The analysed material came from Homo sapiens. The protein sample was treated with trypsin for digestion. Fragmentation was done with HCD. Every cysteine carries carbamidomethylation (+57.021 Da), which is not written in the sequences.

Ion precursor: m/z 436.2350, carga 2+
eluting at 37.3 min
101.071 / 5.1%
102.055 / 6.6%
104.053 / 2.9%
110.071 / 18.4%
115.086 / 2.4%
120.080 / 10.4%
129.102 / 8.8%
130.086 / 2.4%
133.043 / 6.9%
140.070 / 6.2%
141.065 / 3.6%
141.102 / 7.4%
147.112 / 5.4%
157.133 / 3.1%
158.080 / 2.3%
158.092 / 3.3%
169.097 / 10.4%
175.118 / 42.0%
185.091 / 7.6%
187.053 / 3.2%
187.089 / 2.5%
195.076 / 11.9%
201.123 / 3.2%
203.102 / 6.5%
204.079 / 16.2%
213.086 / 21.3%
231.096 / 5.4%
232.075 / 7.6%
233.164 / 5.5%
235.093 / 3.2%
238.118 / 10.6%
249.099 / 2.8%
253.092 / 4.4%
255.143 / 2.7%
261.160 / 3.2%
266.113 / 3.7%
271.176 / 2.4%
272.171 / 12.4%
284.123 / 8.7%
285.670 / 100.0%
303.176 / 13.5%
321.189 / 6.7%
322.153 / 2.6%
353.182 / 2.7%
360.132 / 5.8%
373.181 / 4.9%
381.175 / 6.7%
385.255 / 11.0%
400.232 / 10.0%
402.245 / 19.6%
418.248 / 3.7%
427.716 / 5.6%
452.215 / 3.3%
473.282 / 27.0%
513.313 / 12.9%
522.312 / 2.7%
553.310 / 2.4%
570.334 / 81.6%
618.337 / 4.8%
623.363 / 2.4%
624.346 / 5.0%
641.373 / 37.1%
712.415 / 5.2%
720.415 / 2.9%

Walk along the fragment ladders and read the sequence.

For precursor m/z 436.2350 and charge 2+: neutral mass 870.455 Da.

y fragments, read from the C-terminus, starting with one water and one proton (19.018):
y1 175.118: +156.100 = R
y2 303.176: +128.058 = Q
y3 402.245: +99.069 = V
y4 473.282: +71.037 = A
y5 570.334: +97.052 = P
y6 641.373: +71.039 = A
The gap from the last y ion to the whole peptide (MH+) is 230.09, which corresponds to a gap that may be E + T, or M + V (this step gives no order)

These singly charged ions give only part of the sequence: [gap 230.09]APAVQR.

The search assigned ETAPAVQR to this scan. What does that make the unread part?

The gap of 230.09 is ET, calculated 230.090.
Its calculated mass is 870.456 Da, and the precursor gives 870.455.

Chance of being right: 99%
Annotated peaks: 175.118 [y1] | 303.176 [y2] | 402.245 [y3] | 473.282 [y4] | 570.334 [y5] | 285.670 [y5++] | 641.373 [y6] | 321.189 [y6++] | 231.096 [b2] | 158.092 [y1-NH3] | 553.310 [y5-NH3] | 624.346 [y6-NH3] | 213.086 [b2-H2O] | 284.123 [b3-H2O] | 381.175 [b4-H2O] | 452.215 [b5-H2O] | 102.055 [a1] | 203.102 [a2] | 427.716 [parent-NH3++] | 141.102 [internal AP-CO] | 169.097 [internal AP] | 101.071 [imm Q]